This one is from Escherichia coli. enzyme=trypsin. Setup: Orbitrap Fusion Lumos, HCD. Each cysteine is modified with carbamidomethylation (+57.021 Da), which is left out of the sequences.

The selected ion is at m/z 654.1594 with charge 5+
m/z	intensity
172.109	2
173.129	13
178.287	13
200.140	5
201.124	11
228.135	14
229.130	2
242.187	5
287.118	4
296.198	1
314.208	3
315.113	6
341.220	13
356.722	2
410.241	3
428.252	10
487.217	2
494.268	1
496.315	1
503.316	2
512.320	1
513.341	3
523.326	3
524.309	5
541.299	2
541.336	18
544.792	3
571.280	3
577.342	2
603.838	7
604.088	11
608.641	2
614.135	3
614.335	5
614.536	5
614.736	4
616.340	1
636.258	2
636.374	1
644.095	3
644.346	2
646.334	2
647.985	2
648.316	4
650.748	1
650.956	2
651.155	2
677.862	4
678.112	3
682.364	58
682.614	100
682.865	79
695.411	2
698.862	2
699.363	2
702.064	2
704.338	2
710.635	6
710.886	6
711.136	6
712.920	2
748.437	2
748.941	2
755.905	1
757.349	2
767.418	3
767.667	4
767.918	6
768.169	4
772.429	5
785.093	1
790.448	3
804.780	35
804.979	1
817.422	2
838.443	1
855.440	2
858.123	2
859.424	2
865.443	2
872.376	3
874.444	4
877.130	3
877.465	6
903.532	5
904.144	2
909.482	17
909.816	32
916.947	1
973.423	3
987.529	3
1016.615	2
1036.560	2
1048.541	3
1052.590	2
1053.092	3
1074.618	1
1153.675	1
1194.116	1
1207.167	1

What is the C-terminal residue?
Lysine, i.e. K.

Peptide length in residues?
30 amino acid residues.

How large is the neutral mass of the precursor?
Evaluating 5 × (m/z − 1.00728) gives 3265.761 Da.

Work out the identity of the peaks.
y3: 341.220
y7: 790.448
y8: 903.532
y9: 1016.615
y10: 1153.675
y10++: 577.342
y13++: 712.920
y14++: 748.437
y15++: 804.979
y19++: 1052.590
y19+++: 702.064
y21+++: 772.429
y22+++: 804.780
y23+++: 858.123
y24+++: 877.130
y25+++: 909.482
y28^5: 614.135
b2: 201.124
b3: 314.208
b4: 428.252
b5: 541.336
b7: 695.411
b8: 855.440
b3-H2O: 296.198
b4-H2O: 410.241
b5-H2O: 523.326
b5-NH3: 524.309
b20-H2O++: 1048.541
a2: 173.129
a5: 513.341
precursor-NH3^5: 650.748
int(PGC): 315.113
y28^5 isotope: 614.335
y28^5 2nd isotope: 614.536
y28^5 3rd isotope: 614.736
y14++ isotope: 748.941
y24+++ isotope: 877.465
y25+++ isotope: 909.816
y19++ isotope: 1053.092

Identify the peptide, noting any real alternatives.
TVINIPGCPPNPHNFLATVAHIITYGKPPK, 0.99